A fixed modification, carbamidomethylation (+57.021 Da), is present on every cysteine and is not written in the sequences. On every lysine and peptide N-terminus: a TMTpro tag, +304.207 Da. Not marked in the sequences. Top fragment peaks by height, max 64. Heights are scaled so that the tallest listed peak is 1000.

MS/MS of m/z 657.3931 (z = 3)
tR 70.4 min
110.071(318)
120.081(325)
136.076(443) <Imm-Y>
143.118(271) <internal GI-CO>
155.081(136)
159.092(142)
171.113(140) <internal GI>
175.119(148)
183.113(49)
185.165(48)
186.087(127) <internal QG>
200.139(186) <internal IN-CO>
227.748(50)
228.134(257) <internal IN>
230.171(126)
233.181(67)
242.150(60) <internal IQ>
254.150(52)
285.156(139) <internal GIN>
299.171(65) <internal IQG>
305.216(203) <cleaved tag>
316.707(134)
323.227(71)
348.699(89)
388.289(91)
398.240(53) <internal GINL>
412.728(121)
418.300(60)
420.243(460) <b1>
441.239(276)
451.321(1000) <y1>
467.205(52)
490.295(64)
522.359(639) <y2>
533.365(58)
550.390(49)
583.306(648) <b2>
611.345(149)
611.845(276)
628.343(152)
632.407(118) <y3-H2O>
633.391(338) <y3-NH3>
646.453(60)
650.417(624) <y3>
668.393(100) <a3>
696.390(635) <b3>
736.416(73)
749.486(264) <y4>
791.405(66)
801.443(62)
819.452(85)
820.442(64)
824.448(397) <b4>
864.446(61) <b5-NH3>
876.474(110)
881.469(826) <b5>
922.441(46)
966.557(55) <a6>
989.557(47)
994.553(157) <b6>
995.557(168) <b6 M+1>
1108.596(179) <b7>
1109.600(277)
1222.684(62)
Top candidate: N[+0.9840]YIQGINLVQAK (prob. 0.99)
Chemical formula: C77[13C]14H150N18[15N]4O25
Calculated mass: 1969.1494 Da
Mass error: +4.1 ppm
Source protein: Large ribosomal subunit protein bL12m (MRPL12, P52815)
Taxon: Homo sapiens
Measured neutral mass: 1969.157 Da
Order taken from the database: none

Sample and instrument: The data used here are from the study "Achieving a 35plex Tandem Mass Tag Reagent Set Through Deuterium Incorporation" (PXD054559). Source species: Homo sapiens. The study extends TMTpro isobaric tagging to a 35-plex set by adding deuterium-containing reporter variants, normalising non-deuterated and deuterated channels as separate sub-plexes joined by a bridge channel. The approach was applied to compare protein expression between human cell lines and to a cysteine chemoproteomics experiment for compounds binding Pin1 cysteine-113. Conditions of this sample: material: cells. Digestion was done with trypsin. The experiment used HCD for fragmentation.